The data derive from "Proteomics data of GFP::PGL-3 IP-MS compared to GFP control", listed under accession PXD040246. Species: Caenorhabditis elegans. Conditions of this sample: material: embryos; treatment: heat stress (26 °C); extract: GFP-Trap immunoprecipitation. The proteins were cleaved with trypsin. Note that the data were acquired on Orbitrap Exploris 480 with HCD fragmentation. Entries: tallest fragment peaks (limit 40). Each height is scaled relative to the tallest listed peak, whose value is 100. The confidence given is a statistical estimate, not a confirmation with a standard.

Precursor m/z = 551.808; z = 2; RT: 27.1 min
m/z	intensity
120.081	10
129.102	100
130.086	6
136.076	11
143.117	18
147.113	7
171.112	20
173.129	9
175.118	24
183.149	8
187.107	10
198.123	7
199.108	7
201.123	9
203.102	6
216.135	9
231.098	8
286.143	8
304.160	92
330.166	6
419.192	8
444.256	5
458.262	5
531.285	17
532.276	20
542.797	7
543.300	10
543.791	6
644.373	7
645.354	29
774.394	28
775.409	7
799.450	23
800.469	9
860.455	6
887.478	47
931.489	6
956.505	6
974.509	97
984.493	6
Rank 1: KSLELLDER (0.99)
Modified residues: none; Backbone bonds with an ion: 7 of 8; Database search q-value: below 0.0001; Precursor neutral mass: 1101.601 Da
Assignments:
y8	974.509
y2	304.160
y7	887.478
y5	645.354
y6	774.394
y1	175.118
b7	799.450
y4	532.276
b2	216.135
int(SL)	201.123
int(SL-CO)	173.129
b2-H2O	198.123
precursor-H2O^2	542.797
b2-NH3	199.108
y8-H2O	956.505
int(SLE)	330.166
b4	458.262